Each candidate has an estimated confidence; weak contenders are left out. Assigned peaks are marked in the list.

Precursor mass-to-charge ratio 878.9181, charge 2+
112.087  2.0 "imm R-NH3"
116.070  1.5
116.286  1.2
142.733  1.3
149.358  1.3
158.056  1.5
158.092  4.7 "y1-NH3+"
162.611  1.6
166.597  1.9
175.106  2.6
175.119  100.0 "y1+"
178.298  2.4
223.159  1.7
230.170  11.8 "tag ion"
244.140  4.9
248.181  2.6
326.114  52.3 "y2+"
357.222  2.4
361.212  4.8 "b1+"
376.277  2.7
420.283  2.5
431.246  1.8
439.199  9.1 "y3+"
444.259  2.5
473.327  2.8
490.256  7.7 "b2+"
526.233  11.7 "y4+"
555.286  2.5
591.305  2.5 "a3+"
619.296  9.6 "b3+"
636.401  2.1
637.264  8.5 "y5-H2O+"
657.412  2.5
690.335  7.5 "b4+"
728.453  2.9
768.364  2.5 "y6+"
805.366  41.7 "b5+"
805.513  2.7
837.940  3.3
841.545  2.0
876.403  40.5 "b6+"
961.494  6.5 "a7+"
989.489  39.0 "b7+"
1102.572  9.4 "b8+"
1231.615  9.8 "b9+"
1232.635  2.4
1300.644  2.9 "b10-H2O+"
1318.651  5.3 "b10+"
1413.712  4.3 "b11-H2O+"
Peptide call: [+229.1629]-MEEADALIESLC[+47.9847]R
Estimated probability: 0.90
Calculated mass: 1755.8222 Da
Intensity explained: 87%
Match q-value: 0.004
Neutral mass: 1755.822 Da
Residues the ladder does not order: none

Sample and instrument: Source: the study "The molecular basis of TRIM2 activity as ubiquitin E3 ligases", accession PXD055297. Species in the dataset: Homo sapiens and Mus musculus. The sample: method: TMT isobaric labelling, high pH reversed-phase fractionation, nanoLC-MS/MS DDA; fraction: fraction 7. Enzyme used for proteolysis: trypsin. Dissociation method: HCD.